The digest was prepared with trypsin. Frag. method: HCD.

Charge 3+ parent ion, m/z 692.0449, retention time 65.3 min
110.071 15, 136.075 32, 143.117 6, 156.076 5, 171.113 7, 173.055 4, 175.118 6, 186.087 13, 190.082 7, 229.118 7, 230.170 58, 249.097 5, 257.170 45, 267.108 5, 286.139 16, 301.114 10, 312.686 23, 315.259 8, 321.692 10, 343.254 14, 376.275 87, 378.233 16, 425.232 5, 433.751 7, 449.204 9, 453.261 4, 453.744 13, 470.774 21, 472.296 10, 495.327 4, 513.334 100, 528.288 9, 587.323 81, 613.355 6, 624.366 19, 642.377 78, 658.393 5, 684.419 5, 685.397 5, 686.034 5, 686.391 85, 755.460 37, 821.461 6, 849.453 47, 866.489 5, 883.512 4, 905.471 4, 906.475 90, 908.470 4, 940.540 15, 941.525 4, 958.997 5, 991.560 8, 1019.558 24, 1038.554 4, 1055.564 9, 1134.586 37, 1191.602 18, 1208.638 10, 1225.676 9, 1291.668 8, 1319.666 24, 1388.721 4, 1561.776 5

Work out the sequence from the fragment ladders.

The precursor is at m/z 692.0449, its charge is 3+, and its neutral mass is 2073.113 Da.

In the y series, reading runs from the C-terminus and begins at water plus a proton (19.018):
y1 376.275: +357.257 = K(+229.16)
y2 513.334: +137.059 = H
y3 642.377: +129.043 = E
y4 755.460: +113.083 = L/I
y5 883.512: +128.052 = Q
y6 940.540: +57.028 = G
y7 1055.564: +115.024 = maybe D
y9 1225.676: +170.112 = a gap that could be A + V, or G + L/I
MH+ - last y ion: 848.44 = a stretch of undetermined residues

From a start of one proton (1.007), the b ions read from the N-terminal end:
b1 343.254: +342.247 = L/I with the terminal +229.16
b2 472.296: +129.042 = E
b3 587.323: +115.027 = D
b4 686.391: +99.068 = V
b5 849.453: +163.062 = Y
b6 906.475: +57.022 = G
b7 1019.558: +113.083 = L/I
b8 1134.586: +115.028 = maybe D
b9 1191.602: +57.016 = G
b10 1319.666: +128.064 = Q

That gives [+229.1629]-LEDVYGL(115.028 Da)GQLEHK[+229.1629]; these steps do not settle the rest. L stands for leucine or isoleucine, which have the same mass.

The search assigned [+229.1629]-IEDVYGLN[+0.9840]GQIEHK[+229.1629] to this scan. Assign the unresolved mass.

115.028 Da is N[+0.9840], whose residues add up to 115.027.
Total: 2073.115 Da calculated, 2073.113 Da from the precursor.

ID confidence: 0.99
Marked peaks: 376.275 y1, 513.334 y2, 257.170 y2^2, 642.377 y3, 321.692 y3^2, 755.460 y4, 378.233 y4^2, 883.512 y5, 940.540 y6, 470.774 y6^2, 1055.564 y7, 528.288 y7^2, 1225.676 y9, 343.254 b1, 472.296 b2, 587.323 b3, 686.391 b4, 849.453 b5, 906.475 b6, 1019.558 b7, 1134.586 b8, 1191.602 b9, 1319.666 b10, 624.366 y3-H2O, 312.686 y3-H2O^2, 866.489 y5-NH3, 433.751 y5-NH3^2, 1208.638 y9-NH3, 315.259 a1, 658.393 a4, 821.461 a5, 991.560 a7, 1291.668 a10, 686.034 parent-H2O^3, 143.117 GL-CO internal, 171.113 GL internal, 173.055 N[+0.9840]G internal, 186.087 GQ internal, 229.118 LN[+0.9840] internal, 249.097 EH-H2O internal, 267.108 EH internal, 286.139 GLN[+0.9840] internal, 301.114 N[+0.9840]GQ internal, 449.204 YGLN[+0.9840] internal, 110.071 imm(H), 136.075 imm(Y), 230.170 whole tag